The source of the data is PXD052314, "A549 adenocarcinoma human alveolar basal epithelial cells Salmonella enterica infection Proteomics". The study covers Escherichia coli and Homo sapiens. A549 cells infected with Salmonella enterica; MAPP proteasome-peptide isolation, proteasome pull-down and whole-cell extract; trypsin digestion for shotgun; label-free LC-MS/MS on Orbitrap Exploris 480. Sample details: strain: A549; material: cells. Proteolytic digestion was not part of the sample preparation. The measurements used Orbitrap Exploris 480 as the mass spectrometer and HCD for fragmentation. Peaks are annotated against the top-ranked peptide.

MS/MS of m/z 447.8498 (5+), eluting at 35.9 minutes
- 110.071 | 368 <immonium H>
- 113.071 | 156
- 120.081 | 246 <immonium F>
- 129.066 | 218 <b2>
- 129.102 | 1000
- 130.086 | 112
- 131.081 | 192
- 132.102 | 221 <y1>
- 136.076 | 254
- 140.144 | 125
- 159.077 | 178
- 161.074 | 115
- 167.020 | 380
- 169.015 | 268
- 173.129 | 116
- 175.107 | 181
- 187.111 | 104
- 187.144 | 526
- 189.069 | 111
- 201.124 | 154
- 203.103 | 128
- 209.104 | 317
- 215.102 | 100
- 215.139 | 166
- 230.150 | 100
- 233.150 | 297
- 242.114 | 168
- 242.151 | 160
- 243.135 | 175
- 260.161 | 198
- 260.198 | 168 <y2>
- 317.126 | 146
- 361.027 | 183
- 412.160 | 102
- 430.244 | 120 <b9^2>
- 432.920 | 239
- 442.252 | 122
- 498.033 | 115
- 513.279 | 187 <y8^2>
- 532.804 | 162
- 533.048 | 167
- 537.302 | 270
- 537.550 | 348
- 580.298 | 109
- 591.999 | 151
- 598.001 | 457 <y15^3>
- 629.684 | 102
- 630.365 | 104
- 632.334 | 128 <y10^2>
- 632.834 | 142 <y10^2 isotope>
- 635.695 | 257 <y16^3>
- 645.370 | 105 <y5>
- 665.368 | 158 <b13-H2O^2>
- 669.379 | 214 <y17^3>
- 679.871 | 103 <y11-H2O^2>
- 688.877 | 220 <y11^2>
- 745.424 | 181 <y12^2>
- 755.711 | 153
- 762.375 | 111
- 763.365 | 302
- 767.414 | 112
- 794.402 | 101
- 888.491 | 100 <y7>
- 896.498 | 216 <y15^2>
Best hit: AGTTLSSKLLTHHKDHFTKL (confidence 99%)
Precursor error: -2.0 ppm | Cleavages seen: 12 of 19 | Precursor neutral mass: 2234.213 Da | Order taken from the database: A1-G2, S6-K8, T11-H12, K14-D15, H16-T18